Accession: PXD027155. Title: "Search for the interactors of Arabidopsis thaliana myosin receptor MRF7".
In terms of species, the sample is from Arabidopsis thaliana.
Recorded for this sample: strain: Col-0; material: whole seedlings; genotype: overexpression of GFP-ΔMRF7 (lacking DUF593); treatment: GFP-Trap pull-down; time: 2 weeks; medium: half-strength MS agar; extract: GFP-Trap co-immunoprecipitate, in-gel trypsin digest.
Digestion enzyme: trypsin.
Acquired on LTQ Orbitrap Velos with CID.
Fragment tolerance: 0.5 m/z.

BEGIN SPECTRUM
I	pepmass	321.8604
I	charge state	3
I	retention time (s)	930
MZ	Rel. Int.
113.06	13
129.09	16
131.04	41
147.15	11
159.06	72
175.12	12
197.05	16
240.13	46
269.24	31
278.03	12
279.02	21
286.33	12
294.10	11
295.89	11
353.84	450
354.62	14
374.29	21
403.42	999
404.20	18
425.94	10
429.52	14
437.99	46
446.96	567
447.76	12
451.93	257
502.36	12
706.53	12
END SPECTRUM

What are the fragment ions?
374.29 y4
502.36 y5 +K
353.84 y7^2+ +GF
403.42 y8^2+ +V
269.24 y8^3+
446.96 y9^2+ +S
159.06 b2 +AS
437.99 y9-H2O^2+
240.13 b3-H2O
131.04 a2

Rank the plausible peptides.
- ASVGFKAGVK, near certain, 99%

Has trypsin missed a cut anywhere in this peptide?
The sequence shows 1: after K6.

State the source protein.
Ribulose bisphosphate carboxylase large chain (rbcL, O03042), residues 9 to 18; the same sequence is also encoded elsewhere (other genes: 1).

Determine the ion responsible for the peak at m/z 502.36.
The ion observed at m/z 502.36 is y5. It represents the last 5 residues (KAGVK), charge 1+.

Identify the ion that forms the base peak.
m/z 403.42 represents y8^2+, namely the last 8 residues (VGFKAGVK), charge 2+.